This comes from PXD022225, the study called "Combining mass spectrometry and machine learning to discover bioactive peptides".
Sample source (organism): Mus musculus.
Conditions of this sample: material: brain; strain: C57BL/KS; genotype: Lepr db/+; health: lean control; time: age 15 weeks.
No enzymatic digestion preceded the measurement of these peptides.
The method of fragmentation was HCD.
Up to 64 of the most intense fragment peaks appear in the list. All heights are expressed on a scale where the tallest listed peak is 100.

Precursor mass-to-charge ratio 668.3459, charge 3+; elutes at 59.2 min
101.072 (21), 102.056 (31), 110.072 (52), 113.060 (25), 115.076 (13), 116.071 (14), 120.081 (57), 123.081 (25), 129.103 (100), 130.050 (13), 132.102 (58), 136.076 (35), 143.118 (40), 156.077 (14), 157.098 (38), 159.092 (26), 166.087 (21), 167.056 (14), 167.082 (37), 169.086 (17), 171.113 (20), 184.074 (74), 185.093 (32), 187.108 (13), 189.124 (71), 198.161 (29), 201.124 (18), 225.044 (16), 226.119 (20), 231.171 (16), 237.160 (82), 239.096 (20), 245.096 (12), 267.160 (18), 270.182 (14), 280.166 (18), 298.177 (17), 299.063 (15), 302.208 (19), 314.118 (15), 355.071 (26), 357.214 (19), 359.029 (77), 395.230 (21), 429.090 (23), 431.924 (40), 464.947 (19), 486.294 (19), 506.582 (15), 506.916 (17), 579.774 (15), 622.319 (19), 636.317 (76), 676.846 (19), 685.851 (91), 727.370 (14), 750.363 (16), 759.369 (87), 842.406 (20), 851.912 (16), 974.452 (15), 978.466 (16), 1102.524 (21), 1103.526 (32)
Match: EDRKQSTEPSIVM(+15.99)PSIGL (fairly confident, 90%)
Modified residues: oxidation on M13
Chemical formula: C84H143N23O31S
Monoisotopic mass: 2002.0041 Da
Precursor error: +5.9 ppm
Intensity explained: 32%
Taxon: Mus musculus
Neutral mass: 2002.016 Da
Order taken from the database: E1-E8, P9-S10, P14-S15
Fragment ions:
y1 +L: 132.10
y2 +G: 189.12
y3 +I: 302.21
y5 +PS: 486.29
b8: 974.45
b10^2+ +PS: 579.77
b11^2+ +I: 636.32
b12^2+ +V: 685.85
b13^2+ +M(+15.99): 759.37
y2-H2O: 171.11
b12-H2O^2+: 676.85
b13-H2O^2+: 750.36
b15-H2O^2+: 842.41
a1: 102.06
internal-PSI-H2O: 280.17
internal-PSI: 298.18
imm. Q: 101.07